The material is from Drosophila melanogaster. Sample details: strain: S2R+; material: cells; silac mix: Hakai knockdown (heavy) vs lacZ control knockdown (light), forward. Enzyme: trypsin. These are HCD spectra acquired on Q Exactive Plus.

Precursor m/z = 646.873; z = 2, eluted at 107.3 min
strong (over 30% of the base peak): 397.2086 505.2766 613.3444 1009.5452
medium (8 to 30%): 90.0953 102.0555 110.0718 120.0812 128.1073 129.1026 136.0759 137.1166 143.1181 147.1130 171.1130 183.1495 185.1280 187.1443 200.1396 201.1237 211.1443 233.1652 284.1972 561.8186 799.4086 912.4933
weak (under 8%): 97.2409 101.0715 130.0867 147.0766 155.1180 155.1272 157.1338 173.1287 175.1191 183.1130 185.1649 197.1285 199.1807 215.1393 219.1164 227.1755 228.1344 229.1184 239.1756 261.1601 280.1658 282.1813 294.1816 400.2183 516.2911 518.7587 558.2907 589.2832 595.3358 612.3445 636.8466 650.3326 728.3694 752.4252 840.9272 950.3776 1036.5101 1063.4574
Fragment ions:
| m/z | ion |
|---|---|
| 136.0759 | imm. Y |
| 137.1166 | y1-H2O |
| 143.1181 | a2 |
| 155.1272 | y1 |
| 157.1338 | int(LA-CO) |
| 171.1130 | b2 |
| 183.1495 | int(LP-CO) |
| 185.1280 | int(LA) |
| 199.1807 | int(LL-CO) |
| 211.1443 | int(LP) |
| 227.1755 | int(LL) |
| 282.1813 | int(PLA) |
| 284.1972 | b3 |
| 397.2086 | int(PLAD) |
| 505.2766 | y9(2+) |
| 516.2911 | y4 |
| 561.8186 | y10(2+) |
| 595.3358 | y5-H2O |
| 613.3444 | y5 |
| 728.3694 | y6 |
| 799.4086 | y7 |
| 912.4933 | y8 |
| 1009.5452 | y9 |
Shortlist:
1. GLLPLADPPYTK(+8.01) - 0.99
Modified residues: a heavy SILAC label on K12
Intensity explained: 61%
Bond coverage: 8 of 11
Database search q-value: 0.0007
Protein: LD47413p (CG6316, Q8SZY9)
Species: Drosophila melanogaster
Residues whose order the peaks leave open: G1-L2, P9-T11